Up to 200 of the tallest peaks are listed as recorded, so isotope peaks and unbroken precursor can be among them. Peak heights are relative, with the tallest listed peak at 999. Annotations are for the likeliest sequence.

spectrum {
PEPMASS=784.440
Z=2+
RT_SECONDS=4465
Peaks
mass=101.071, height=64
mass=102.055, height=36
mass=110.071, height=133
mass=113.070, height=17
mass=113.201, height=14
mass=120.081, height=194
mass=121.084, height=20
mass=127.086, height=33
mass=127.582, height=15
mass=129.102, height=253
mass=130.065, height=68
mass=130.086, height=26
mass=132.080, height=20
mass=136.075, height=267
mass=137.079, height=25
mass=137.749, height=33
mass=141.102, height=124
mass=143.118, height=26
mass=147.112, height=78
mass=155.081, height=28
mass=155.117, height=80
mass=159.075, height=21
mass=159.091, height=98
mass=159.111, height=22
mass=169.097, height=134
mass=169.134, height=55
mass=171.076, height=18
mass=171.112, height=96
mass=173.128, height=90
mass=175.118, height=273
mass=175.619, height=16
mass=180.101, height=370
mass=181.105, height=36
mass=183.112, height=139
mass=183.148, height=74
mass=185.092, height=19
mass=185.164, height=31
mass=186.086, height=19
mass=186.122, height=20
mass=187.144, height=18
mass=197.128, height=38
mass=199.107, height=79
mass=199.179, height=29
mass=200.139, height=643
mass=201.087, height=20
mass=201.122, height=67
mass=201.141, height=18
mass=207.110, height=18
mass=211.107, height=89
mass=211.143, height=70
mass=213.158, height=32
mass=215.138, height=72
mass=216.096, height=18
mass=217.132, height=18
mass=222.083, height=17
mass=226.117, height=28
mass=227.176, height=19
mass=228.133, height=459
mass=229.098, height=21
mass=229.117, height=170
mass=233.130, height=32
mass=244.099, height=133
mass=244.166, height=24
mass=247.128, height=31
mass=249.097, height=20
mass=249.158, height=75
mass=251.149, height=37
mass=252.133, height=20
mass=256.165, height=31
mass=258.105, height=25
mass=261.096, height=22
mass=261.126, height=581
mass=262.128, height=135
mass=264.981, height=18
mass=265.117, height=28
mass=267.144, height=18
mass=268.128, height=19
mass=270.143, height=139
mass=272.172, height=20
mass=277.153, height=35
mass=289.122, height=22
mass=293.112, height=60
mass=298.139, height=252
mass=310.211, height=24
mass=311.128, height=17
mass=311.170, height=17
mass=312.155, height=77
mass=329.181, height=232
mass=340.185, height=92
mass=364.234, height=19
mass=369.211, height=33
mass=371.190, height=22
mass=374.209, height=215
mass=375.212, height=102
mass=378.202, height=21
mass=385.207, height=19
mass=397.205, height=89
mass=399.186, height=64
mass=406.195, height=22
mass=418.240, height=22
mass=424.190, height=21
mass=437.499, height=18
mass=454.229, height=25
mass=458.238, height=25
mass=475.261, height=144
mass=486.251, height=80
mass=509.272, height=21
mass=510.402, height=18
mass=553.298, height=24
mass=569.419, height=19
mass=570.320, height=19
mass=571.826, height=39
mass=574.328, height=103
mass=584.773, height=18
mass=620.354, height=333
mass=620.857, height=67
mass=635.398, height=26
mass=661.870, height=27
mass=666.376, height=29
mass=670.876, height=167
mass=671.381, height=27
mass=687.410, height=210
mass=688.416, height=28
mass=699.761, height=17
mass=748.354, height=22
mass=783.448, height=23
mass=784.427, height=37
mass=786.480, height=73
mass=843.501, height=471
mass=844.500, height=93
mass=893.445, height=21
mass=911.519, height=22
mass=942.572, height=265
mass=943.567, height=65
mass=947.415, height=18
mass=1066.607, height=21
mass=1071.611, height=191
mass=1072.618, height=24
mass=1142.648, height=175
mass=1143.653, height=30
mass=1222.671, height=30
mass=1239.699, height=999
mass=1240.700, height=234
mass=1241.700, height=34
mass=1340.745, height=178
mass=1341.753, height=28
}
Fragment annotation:
1239.699 y12+
200.139 a2+
843.501 y8+
228.133 b2+
620.354 y12++
175.118 y1+
942.572 y9+
298.139 internal PAE
1240.700 y12+ 13C
329.181 b3+
687.410 y6+
1071.611 y10+
1340.745 y13+
1142.648 y11+
229.117 internal EV
670.876 y13++
475.261 y4+
270.143 internal TPA
169.097 internal PA
141.102 internal PA-CO
574.328 y5+
171.112 internal TP-CO
844.500 y8+ 13C
211.107 b2-NH3+
397.205 internal PAEV
199.107 internal TP
312.155 b3-NH3+
786.480 y7+
215.138 internal IT
201.122 internal EV-CO
620.857 y12++ 13C
399.186 internal TPAE
571.826 y11++
197.128 internal IT-H2O
102.055 immonium E
1241.700 y12+ 13C2
213.158 internal VL
256.165 internal VGV
185.164 internal VL-CO
1143.653 y11+ 13C
1222.671 y12-NH3+
688.416 y6+ 13C
1341.753 y13+ 13C
661.870 y13-H2O++
671.381 y13++ 13C
458.238 y4-NH3+
454.229 internal PAEVG
1072.618 y10+ 13C
553.298 internal PAEVGV
418.240 y3+
201.087 internal AE
186.122 internal GK
252.133 internal TPA-H2O
385.207 internal EVGV
187.144 internal IT-CO
201.141 a2+ 13C
311.170 b3-H2O+
Assignment: NITPAEVGVLVGKDR
P(correct): 0.99
Modifications: none
Calculated monoisotopic mass: 1566.8730 Da
Cleavages seen: 12 of 14
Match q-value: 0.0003
Neutral mass: 1566.865 Da
Specificity: one end was not made by the enzyme
Order taken from the database: N1-I2, K13-D14

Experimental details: Species listed for the study: Mycobacterium tuberculosis and Homo sapiens. Experimental condition: extract: FASP tryptic digest. The protease used was trypsin. The peptide ions were fragmented by HCD; the mass spectrometer was Q Exactive.